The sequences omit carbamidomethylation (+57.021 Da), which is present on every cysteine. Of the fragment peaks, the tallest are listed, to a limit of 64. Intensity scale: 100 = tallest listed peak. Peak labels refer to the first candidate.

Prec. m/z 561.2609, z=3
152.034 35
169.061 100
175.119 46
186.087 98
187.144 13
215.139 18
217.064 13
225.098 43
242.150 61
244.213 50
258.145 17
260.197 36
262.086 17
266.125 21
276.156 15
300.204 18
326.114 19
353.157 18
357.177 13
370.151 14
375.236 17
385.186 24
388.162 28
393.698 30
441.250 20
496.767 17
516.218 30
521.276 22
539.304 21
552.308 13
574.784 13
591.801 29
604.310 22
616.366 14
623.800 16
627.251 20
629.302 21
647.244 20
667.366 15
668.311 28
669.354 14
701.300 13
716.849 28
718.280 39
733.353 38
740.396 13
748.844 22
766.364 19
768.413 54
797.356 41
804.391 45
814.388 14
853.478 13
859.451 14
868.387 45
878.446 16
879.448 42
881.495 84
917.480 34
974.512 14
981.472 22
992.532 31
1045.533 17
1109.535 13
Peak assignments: 169.061 b2-17, 186.087 b2, 260.197 y2, 353.157 int. SHQ, 370.151 int. YSH-18, 388.162 int. YSH, 516.218 int. QYSH, 521.276 y4, 591.801 y10-64^2+, 604.310 y5-64, 623.800 y10^2+, 668.311 y5, 701.300 b6, 716.849 y12-64^2+, 733.353 y6-64, 748.844 y12^2+, 797.356 y6, 804.391 y7-64, 814.388 b7, 868.387 y7, 917.480 y8-64, 981.472 y8, 1045.533 y9-64, 1109.535 y9
Peptide: GQYSHQLAEM[Oxidation]M[Oxidation]NIK, probability 0.99
Elemental formula: C70H112N20O24S2; Theoretical neutral mass: 1680.7600 Da; Mass error: +0.5 ppm; Intensity explained: 44%; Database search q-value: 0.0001; Organism: Entamoeba histolytica

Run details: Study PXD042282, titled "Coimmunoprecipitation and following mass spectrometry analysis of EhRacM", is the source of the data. The sample derives from Entamoeba histolytica HM-1:IMSS. The sample: strain: HM-1:IMSS; material: trophozoites; genotype: empty vector (pEhEx-HA mock); treatment: DSP crosslinking; medium: BIS medium; extract: anti-HA co-immunoprecipitation eluate. The digesting enzyme was trypsin. Spectra from Orbitrap Fusion Lumos.